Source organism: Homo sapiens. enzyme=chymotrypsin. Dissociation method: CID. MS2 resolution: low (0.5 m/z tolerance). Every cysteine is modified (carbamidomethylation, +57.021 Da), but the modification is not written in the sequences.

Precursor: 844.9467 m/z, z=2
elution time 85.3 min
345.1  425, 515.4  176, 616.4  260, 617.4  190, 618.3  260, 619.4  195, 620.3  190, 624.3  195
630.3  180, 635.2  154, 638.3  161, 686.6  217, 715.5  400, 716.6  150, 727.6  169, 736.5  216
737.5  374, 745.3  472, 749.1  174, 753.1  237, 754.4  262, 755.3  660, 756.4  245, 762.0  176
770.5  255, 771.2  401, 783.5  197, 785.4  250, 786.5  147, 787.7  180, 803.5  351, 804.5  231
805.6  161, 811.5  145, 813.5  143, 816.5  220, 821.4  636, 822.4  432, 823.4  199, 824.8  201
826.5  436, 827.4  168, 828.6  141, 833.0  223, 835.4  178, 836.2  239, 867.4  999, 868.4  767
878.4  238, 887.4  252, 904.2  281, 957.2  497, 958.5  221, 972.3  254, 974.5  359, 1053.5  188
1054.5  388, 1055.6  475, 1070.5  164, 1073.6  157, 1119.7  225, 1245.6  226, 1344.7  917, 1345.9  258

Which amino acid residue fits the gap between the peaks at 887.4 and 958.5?
The observed gap, 71.1, agrees with the residue mass of alanine (A), 71.0.

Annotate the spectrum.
{"b14": 1344.7, "b11-H2O": 1055.6, "y2": 345.1, "b7": 715.5, "y9": 974.5, "b6 or y5": 616.4, "b14+i": 1345.9, "b9": 887.4, "precursor-H2O^2": 836.2, "b13": 1245.6, "b10": 958.5, "b8": 816.5, "b11 or y10": 1073.6, "b7+i": 716.6}

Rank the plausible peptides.
SLKLSSVTAADTAVYY
Confidence: fairly confident, 90%